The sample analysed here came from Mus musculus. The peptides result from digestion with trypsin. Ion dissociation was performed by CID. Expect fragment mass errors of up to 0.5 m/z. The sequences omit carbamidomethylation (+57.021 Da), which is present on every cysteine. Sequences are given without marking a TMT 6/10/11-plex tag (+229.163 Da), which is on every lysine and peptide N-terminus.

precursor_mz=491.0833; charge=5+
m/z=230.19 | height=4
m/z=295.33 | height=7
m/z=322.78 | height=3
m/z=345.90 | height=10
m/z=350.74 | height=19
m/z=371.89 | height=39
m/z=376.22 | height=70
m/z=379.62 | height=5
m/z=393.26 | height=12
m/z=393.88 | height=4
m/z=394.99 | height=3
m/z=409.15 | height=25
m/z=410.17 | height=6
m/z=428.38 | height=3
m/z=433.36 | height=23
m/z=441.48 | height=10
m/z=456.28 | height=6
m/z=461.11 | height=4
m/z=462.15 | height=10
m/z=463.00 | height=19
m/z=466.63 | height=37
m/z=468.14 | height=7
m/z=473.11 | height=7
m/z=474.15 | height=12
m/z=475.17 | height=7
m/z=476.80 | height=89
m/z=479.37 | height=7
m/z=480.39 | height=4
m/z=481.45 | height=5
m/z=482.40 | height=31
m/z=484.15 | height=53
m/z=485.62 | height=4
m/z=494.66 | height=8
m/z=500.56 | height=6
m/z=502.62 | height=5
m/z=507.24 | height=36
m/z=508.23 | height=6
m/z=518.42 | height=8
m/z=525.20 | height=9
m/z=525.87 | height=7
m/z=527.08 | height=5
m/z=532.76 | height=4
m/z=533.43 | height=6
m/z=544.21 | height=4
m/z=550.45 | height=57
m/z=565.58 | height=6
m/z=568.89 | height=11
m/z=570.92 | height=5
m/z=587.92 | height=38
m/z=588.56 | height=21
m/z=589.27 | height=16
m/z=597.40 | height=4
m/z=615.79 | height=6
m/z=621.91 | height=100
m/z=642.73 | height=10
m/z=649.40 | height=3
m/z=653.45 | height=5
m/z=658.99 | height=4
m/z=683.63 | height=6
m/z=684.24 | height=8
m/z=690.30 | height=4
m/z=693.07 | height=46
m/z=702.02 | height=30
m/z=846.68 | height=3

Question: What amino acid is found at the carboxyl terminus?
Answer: Arginine, i.e. R.

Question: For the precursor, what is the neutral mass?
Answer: (m/z − 1.00728) × 5 = 2450.380 Da.

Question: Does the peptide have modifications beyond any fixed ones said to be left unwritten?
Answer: None to report.

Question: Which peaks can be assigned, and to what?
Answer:
- 345.90: b4^2
- 350.74: y9^3
- 371.89: y6^2
- 409.15: y3
- 410.17: y3 13C
- 476.80: y8^2
- 525.20: y9^2
- 550.45: y14^3
- 568.89: y10^2
- 587.92: y15^3
- 589.27: b3
- 621.91: y16^3
- 690.30: b4
- 693.07: b10-H2O^2
- 702.02: b10^2

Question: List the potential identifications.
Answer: VFLTLLHFDSPPIPHVPHR
Certainty: very likely, 95%

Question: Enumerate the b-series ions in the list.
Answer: b3, b4 and b10.

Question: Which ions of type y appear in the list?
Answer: y3, y6, y8, y9, y10, y14, y15 and y16.

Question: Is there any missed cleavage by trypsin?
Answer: None.